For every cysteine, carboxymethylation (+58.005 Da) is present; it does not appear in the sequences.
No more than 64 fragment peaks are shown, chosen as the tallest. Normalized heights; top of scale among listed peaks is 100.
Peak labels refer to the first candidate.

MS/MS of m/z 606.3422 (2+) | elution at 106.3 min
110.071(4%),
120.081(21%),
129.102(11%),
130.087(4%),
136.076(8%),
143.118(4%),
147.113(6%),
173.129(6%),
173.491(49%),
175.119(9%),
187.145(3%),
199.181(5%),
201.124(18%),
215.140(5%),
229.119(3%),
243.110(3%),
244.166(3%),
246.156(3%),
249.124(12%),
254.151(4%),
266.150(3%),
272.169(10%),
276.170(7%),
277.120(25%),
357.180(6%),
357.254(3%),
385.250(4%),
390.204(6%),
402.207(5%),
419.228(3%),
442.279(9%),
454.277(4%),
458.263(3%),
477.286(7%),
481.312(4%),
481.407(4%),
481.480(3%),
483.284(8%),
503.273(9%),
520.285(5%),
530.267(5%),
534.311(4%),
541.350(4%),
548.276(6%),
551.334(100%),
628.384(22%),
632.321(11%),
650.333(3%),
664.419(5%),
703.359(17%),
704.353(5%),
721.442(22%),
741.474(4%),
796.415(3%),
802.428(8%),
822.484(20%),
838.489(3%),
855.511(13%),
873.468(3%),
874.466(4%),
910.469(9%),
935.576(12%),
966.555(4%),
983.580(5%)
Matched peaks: y1 +R (175.12), y2 +P (272.17), y3 +L (385.25), y4 +G (442.28), y5 +V (541.35), y6 +S (628.38), y7 +L (741.47), y8 +N (855.51), y9 +Q (983.58), b2 +DI (229.12), b3 +Q (357.18), y8-NH3 (838.49), y9-NH3 (966.56), y9-H2O^2 (483.28), a2 (201.12)
Matches:
1. DIQNLSVGLPR (prob. 99%)
Modified residues: none; Chemical formula: C52H90N16O17; Theoretical neutral mass: 1210.6670 Da; Mass error: +2.4 ppm; Share of listed intensity explained: 20%; Cleavages seen: 9 of 10; From protein: Cyclin-dependent kinase-like 5 (CDKL5, O76039); Observed mass: 1210.670 Da; Residues the ladder does not order: D1-I2

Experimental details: Species: Homo sapiens. BioID proximity labelling in immortalized human podocytes with BirA-tagged RhoA, Rac1 and Cdc42 baits. Baits cover wild-type, nucleotide-free and constitutively active forms to map interactors of each nucleotide state. Experimental condition: material: immortalized podocytes, streptavidin pulldown; treatment: BioID bait Rac1; genotype: wild type. The digesting enzyme was trypsin. Which instrument? Orbitrap Fusion.